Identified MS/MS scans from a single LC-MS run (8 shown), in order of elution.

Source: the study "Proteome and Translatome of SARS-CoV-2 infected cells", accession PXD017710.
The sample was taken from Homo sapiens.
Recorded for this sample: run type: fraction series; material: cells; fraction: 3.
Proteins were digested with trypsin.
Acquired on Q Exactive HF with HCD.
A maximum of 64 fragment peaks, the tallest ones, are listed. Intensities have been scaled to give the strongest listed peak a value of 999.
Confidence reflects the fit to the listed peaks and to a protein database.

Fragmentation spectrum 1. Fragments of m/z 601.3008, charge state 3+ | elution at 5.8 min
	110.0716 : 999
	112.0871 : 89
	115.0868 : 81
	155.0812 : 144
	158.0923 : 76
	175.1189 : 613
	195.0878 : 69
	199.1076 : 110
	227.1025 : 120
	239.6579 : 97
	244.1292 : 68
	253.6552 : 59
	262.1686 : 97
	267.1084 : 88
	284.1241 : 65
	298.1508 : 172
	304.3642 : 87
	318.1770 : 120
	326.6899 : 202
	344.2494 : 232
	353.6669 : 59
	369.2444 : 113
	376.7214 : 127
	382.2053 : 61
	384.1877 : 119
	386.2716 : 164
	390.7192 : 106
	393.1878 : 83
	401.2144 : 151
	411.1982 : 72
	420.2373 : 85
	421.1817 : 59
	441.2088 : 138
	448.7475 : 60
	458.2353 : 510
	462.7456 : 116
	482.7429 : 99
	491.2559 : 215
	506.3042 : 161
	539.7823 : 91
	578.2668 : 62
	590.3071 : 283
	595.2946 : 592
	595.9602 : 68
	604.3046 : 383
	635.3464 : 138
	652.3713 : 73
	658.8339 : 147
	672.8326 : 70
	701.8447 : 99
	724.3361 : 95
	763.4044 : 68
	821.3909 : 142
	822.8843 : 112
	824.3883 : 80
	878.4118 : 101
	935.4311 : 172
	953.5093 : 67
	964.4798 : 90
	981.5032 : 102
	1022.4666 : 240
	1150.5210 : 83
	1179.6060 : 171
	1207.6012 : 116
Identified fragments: 175.12: y1 | 401.21: y3 | 458.24: y4 | 595.29: y5 | 298.15: y5^2 | 724.34: y6 | 821.39: y7 | 411.20: y7^2 | 878.41: y8 | 935.43: y9 | 1022.47: y10 | 1150.52: y11 | 386.27: b1 | 262.17: b2^2 | 652.37: b3 | 326.69: b3^2 | 390.72: b4^2 | 462.75: b6^2 | 981.50: b7 | 491.26: b7^2 | 539.78: b8^2 | 1207.60: b9 | 604.30: b9^2 | 672.83: b10^2 | 158.09: y1-NH3 | 384.19: y3-NH3 | 441.21: y4-NH3 | 578.27: y5-NH3 | 353.67: y6-H2O^2 | 506.30: b2-NH3 | 253.66: b2-NH3^2 | 635.35: b3-NH3 | 318.18: b3-NH3^2 | 763.40: b4-NH3 | 382.21: b4-NH3^2 | 964.48: b7-NH3 | 482.74: b7-NH3^2 | 953.51: a7 | 1179.61: a9 | 155.08: int. GP | 195.09: int. HG | 199.11: int. PE-CO | 227.10: int. PE | 267.11: int. HE | 284.12: int. GPE | 421.18: int. GPEH | 110.07: H immonium | 112.09: R-NH3 immonium
Putative peptide: [TMT6plex]-RHEQSGGPEHGPER
Confidence in the match: 99%
Could also be: n/a

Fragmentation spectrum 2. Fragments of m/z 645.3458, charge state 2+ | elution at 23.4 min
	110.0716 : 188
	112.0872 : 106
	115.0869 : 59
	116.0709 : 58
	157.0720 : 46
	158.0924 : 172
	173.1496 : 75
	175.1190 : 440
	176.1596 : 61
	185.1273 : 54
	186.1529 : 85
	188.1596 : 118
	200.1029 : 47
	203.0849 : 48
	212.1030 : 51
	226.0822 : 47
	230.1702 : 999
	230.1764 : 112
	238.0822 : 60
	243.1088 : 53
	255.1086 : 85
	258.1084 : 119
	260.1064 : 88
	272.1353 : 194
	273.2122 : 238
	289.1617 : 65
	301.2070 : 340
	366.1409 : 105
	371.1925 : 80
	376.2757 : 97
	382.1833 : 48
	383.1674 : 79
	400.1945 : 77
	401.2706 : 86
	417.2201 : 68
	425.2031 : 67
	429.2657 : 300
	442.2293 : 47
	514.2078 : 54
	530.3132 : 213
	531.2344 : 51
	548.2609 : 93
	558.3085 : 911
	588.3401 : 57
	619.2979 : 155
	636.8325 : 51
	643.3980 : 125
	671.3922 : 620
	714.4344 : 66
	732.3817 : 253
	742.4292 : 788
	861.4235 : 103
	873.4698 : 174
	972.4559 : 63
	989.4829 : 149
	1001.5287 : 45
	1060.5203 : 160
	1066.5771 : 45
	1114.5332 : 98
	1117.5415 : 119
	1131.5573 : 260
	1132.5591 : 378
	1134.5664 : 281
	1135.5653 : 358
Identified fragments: 175.12: y1 | 289.16: y2 | 417.22: y3 | 548.26: y4 | 619.30: y5 | 732.38: y6 | 861.42: y7 | 989.48: y8 | 301.21: b1 | 429.27: b2 | 558.31: b3 | 671.39: b4 | 742.43: b5 | 873.47: b6 | 1001.53: b7 | 158.09: y1-NH3 | 272.14: y2-NH3 | 400.19: y3-NH3 | 531.23: y4-NH3 | 972.46: y8-NH3 | 273.21: a1 | 401.27: a2 | 530.31: a3 | 643.40: a4 | 714.43: a5 | 636.83: parent-NH3^2 | 185.13: int. IA | 203.08: int. AM | 243.11: int. QN | 258.11: int. QE | 260.11: int. MQ | 371.19: int. QEI | 442.23: int. QEIA | 112.09: R-NH3 immonium | 230.17: cleaved tag
Putative peptide: [TMT6plex]-AQEIAMQNR
Confidence in the match: 99%
Could also be: n/a

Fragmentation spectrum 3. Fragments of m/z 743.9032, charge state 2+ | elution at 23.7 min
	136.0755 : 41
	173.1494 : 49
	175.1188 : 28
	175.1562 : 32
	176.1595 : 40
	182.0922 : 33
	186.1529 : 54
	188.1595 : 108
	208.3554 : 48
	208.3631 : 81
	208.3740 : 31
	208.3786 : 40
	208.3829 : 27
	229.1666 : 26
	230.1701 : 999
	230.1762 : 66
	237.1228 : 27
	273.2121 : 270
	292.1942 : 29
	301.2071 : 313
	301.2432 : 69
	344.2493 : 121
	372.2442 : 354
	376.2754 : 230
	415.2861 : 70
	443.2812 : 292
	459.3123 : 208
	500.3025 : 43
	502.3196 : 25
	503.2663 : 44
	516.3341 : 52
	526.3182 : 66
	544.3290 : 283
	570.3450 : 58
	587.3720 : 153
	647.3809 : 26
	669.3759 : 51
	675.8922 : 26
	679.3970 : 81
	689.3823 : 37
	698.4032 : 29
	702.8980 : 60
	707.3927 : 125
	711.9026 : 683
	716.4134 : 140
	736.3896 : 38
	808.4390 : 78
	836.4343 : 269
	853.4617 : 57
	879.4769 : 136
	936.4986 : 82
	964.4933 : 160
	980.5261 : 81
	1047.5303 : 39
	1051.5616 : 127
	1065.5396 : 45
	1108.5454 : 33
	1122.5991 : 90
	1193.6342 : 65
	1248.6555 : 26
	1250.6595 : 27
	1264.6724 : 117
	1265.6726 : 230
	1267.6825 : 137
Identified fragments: 376.28: y1 | 301.21: b1 | 372.24: b2 | 443.28: b3 | 544.33: b4 | 707.39: b5 | 836.43: b6 | 964.49: b7 | 459.31: y2-CH4SO | 587.37: y3-CH4SO | 716.41: y4-CH4SO | 879.48: y5-CH4SO | 980.53: y6-CH4SO | 1051.56: y7-CH4SO | 1122.60: y8-CH4SO | 526.32: b4-H2O | 689.38: b5-H2O | 1047.53: b8-CH4SO | 273.21: a1 | 344.25: a2 | 415.29: a3 | 516.33: a4 | 679.40: a5 | 808.44: a6 | 936.50: a7 | 711.90: parent-CH4SO^2 | 136.08: Y immonium | 230.17: cleaved tag
Putative peptide: [TMT6plex]-AAATYEQM[Oxidation]K[TMT6plex]
Confidence in the match: 99%
Could also be: n/a

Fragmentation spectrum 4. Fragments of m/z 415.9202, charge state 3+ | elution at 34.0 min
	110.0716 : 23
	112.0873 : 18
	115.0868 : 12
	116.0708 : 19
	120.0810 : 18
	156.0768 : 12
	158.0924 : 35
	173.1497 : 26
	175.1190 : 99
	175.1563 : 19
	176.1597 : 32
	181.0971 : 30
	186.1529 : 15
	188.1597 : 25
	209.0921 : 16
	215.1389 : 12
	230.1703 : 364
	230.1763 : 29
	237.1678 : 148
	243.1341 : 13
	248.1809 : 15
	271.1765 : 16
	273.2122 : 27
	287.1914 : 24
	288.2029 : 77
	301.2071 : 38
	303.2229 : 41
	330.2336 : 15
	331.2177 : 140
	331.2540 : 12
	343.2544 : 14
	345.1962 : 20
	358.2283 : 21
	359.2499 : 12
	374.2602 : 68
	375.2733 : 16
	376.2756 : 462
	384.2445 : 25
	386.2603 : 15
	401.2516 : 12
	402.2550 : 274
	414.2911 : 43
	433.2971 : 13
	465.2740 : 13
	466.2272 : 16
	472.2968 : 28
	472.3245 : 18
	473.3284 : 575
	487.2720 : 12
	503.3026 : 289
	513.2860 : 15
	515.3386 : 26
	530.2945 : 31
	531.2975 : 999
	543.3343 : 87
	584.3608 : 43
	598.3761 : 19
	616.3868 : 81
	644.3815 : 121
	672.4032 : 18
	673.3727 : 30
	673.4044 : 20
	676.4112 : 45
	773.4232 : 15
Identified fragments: 376.28: y1 | 473.33: y2 | 237.17: y2^2 | 358.23: y4^2 | 331.22: b1 | 402.26: b2 | 531.30: b3 | 644.38: b4 | 773.42: b5 | 359.25: y1-NH3 | 584.36: y3-H2O | 384.24: b2-H2O | 513.29: b3-H2O | 303.22: a1 | 374.26: a2 | 503.30: a3 | 616.39: a4 | 215.14: int. EI-CO | 243.13: int. EI | 230.17: cleaved tag
Putative peptide: [TMT6plex]-TAEIEPK[TMT6plex]
Confidence in the match: 99%
Could also be: n/a

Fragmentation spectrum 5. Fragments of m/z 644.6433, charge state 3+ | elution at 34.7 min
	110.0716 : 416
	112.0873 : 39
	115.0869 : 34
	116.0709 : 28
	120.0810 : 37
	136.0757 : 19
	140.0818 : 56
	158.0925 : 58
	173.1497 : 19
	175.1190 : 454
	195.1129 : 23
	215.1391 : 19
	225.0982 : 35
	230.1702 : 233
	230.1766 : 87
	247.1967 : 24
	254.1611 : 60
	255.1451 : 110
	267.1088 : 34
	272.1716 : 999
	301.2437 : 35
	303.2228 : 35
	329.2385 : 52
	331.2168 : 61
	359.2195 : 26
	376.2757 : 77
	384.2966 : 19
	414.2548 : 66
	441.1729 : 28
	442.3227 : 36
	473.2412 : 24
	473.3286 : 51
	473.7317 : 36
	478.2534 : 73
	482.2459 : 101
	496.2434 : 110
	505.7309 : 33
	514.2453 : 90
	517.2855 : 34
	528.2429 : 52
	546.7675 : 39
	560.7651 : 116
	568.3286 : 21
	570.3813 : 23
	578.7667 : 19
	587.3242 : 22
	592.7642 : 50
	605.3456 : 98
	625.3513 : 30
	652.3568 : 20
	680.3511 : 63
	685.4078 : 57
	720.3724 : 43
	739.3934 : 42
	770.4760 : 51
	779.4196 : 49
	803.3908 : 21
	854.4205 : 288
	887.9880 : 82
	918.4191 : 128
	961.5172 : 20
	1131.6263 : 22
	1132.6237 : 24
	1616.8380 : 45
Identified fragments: 175.12: y1 | 272.17: y2 | 331.22: b1 | 478.25: b2 | 803.39: b6 | 918.42: b7 | 528.24: b8^2 | 592.76: b9^2 | 158.09: y1-NH3 | 254.16: y2-H2O | 255.15: y2-NH3 | 414.25: b2-CH4SO | 568.33: b4-CH4SO | 625.35: b5-CH4SO | 739.39: b6-CH4SO | 854.42: b7-CH4SO | 303.22: a1 | 267.11: int. HE | 441.17: int. PGGND | 110.07: H immonium | 112.09: R-NH3 immonium | 120.08: F immonium | 230.17: cleaved tag
Putative peptide: [TMT6plex]-TM[Oxidation]PGGNDHEIFTDPR
Confidence in the match: 99%
Could also be: n/a

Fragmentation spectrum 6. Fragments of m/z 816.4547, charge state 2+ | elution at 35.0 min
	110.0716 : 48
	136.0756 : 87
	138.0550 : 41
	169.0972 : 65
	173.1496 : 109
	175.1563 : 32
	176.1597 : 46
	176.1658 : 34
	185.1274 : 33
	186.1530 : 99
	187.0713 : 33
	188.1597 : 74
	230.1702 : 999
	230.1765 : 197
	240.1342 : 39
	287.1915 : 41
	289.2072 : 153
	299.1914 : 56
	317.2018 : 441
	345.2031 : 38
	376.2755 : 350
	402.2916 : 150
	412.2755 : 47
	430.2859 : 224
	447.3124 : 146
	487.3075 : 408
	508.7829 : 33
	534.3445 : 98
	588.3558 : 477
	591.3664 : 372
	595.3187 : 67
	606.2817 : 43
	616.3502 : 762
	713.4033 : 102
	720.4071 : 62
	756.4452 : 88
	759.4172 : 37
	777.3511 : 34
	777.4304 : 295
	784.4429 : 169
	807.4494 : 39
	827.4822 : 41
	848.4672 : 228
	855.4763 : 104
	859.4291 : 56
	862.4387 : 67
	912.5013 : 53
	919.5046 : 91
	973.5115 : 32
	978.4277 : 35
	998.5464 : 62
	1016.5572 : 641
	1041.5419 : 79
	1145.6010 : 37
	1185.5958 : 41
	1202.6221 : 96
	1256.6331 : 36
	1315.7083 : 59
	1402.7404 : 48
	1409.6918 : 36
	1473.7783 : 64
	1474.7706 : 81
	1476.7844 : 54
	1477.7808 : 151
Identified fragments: 376.28: y1 | 447.31: y2 | 534.34: y3 | 591.37: y4 | 720.41: y5 | 777.43: y6 | 848.47: y7 | 919.50: y8 | 1016.56: y9 | 508.78: y9^2 | 1145.60: y10 | 1202.62: y11 | 1315.71: y12 | 317.20: b1 | 430.29: b2 | 487.31: b3 | 616.35: b4 | 713.40: b5 | 784.44: b6 | 855.48: b7 | 912.50: b8 | 1041.54: b9 | 1185.60: b11 | 1256.63: b12 | 759.42: y6-H2O | 998.55: y9-H2O | 412.28: b2-H2O | 289.21: a1 | 402.29: a2 | 588.36: a4 | 756.45: a6 | 827.48: a7 | 807.45: parent-H2O^2 | 169.10: int. PA | 187.07: int. GE | 240.13: int. PAA | 230.17: cleaved tag
Putative peptide: [TMT6plex]-SLGEPAAGEGSAK[TMT6plex]
Confidence in the match: 99%
Could also be: n/a

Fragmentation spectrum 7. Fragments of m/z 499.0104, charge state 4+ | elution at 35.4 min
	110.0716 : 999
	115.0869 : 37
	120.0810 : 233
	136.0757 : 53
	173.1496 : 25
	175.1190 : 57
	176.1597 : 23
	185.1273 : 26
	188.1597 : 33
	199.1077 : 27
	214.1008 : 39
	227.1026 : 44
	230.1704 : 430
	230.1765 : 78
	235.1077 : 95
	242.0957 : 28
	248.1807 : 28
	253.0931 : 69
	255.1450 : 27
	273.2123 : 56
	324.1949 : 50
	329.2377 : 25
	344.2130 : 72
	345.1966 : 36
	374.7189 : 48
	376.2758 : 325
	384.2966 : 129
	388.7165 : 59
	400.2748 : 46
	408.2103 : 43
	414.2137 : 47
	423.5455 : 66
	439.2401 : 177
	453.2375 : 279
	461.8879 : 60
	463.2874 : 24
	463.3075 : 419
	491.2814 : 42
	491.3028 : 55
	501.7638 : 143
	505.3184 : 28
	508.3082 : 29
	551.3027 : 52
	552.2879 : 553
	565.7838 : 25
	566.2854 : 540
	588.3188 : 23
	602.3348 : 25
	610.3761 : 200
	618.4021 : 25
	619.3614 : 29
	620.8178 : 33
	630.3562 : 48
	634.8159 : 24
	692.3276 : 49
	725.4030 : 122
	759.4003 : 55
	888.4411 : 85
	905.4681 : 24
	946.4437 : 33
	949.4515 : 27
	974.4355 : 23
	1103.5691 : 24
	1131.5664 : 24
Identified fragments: 376.28: y1 | 463.31: y2 | 610.38: y3 | 725.40: y4 | 344.21: b1 | 491.28: b2 | 324.19: b3^2 | 388.72: b4^2 | 905.47: b5 | 453.24: b5^2 | 501.76: b6^2 | 1131.57: b7 | 566.29: b7^2 | 634.82: b8^2 | 423.55: b8^3 | 692.33: b9^2 | 461.89: b9^3 | 630.36: b3-NH3 | 759.40: b4-NH3 | 888.44: b5-NH3 | 463.29: a2 | 1103.57: a7 | 199.11: int. EP-CO | 227.10: int. EP | 235.11: int. FS | 253.09: int. HD | 110.07: H immonium | 120.08: F immonium | 230.17: cleaved tag
Putative peptide: [TMT6plex]-NFREEPEHDFSK[TMT6plex]
Confidence in the match: 99%
Could also be: n/a

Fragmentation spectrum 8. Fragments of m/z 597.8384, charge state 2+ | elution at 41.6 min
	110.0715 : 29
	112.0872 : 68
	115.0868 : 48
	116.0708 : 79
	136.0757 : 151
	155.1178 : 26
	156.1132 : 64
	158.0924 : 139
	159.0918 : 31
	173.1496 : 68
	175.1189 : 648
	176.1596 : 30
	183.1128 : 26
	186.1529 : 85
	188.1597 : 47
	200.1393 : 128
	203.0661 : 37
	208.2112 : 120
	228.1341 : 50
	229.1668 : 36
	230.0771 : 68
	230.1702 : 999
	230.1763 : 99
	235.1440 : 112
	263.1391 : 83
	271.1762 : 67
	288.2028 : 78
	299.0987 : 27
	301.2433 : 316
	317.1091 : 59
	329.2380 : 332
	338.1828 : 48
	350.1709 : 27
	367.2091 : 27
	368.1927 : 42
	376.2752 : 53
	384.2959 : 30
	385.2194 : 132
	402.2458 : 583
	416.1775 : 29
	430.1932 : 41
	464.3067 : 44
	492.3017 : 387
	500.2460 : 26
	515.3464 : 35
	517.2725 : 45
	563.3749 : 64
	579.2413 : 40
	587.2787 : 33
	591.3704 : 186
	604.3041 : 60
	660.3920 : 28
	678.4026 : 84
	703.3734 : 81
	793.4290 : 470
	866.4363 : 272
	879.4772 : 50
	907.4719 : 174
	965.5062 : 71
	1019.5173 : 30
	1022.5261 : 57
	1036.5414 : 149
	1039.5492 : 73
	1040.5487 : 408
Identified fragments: 175.12: y1 | 288.20: y2 | 402.25: y3 | 517.27: y4 | 604.30: y5 | 703.37: y6 | 866.44: y7 | 329.24: b1 | 492.30: b2 | 591.37: b3 | 678.40: b4 | 793.43: b5 | 907.47: b6 | 158.09: y1-NH3 | 271.18: y2-NH3 | 385.22: y3-NH3 | 500.25: y4-NH3 | 587.28: y5-NH3 | 660.39: b4-H2O | 301.24: a1 | 464.31: a2 | 563.37: a3 | 879.48: a6 | 200.14: int. NI-CO | 203.07: int. SD | 228.13: int. NI | 230.08: int. DN | 235.14: int. YV-CO | 263.14: int. YV | 299.10: int. SDN-H2O | 317.11: int. SDN | 350.17: int. YVS | 416.18: int. VSDN | 430.19: int. SDNI | 112.09: R-NH3 immonium | 136.08: Y immonium | 230.17: cleaved tag
Putative peptide: [TMT6plex]-VYVSDNIR
Confidence in the match: 99%
Could also be: n/a